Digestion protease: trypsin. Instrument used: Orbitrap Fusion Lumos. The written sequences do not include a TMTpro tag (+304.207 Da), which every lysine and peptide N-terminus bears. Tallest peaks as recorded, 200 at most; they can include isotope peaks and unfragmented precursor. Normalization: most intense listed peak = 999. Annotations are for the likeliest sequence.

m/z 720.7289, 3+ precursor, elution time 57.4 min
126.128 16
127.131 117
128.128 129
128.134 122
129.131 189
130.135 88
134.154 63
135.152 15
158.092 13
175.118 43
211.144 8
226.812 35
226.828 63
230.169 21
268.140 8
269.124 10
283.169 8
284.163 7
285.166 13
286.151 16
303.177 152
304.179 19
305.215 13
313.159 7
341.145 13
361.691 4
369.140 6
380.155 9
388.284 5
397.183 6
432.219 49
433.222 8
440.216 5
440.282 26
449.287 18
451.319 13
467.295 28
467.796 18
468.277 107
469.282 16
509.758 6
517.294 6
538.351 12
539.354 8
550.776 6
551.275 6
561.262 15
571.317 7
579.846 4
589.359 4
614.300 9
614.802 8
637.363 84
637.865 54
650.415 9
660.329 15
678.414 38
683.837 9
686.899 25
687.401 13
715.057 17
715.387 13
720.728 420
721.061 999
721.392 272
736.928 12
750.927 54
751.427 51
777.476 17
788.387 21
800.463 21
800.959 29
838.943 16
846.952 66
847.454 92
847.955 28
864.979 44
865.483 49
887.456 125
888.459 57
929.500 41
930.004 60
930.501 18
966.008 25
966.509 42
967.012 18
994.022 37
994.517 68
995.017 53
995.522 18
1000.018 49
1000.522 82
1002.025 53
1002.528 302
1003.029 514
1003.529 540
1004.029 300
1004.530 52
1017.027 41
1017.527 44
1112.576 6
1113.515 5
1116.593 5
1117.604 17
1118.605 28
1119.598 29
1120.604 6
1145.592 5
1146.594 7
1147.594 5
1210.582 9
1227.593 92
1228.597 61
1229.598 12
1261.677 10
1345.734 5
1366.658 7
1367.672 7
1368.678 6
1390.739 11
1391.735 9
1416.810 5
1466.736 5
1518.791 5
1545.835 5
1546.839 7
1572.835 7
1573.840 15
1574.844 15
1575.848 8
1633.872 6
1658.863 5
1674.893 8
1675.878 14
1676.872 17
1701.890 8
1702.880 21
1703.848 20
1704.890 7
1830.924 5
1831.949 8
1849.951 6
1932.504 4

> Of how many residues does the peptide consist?
15 residues long.

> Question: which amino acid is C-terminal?
R, that is, arginine.

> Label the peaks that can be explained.
175.118 [y1], 303.177 [y2], 432.219 [y3], 561.262 [y4], 660.329 [y5], 788.387 [y6], 887.456 [y7], 1227.593 [y10], 614.300 [y10(2+)], 846.952 [y14(2+)], 468.277 [b1], 678.414 [b3], 777.476 [b4], 467.295 [b5(2+)], 579.846 [b7(2+)], 637.363 [b8(2+)], 686.899 [b9(2+)], 750.927 [b10(2+)], 800.463 [b11(2+)], 864.979 [b12(2+)], 929.500 [b13(2+)], 158.092 [y1-NH3], 285.166 [y2-H2O], 286.151 [y2-NH3], 1113.515 [y9-NH3], 1366.658 [y11-NH3], 683.837 [y11-NH3(2+)], 1674.893 [y14-H2O], 1675.878 [y14-NH3], 440.282 [a1], 650.415 [a3], 715.057 [prec-NH3(3+)], 720.728 [prec(3+)], 341.145 [int. PQD], 305.215 [cleaved tag], 126.128 [reporter], 127.131 [reporter], 128.128 [reporter], 128.134 [reporter], 129.131 [reporter], 130.135 [reporter], 134.154 [reporter], 135.152 [reporter], 304.179 [y2+i], 433.222 [y3+i], 467.796 [b5(2+)+i], 469.282 [b1+i], 614.802 [y10(2+)+i], 637.865 [b8(2+)+i], 687.401 [b9(2+)+i], 715.387 [prec-NH3(3+)+i], 721.061 [prec(3+)+i], 721.392 [prec(3+)+2i], 751.427 [b10(2+)+i], 800.959 [b11(2+)+i], 847.454 [y14(2+)+i], 847.955 [y14(2+)+2i], 865.483 [b12(2+)+i], 888.459 [y7+i], 930.004 [b13(2+)+i], 930.501 [b13(2+)+2i], 1228.597 [y10+i], 1229.598 [y10+2i], 1367.672 [y11-NH3+i], 1368.678 [y11-NH3+2i], 1676.872 [y14-NH3+i]

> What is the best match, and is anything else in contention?
YPIVRPQDVQVEEQR
Reliability: very high, 99%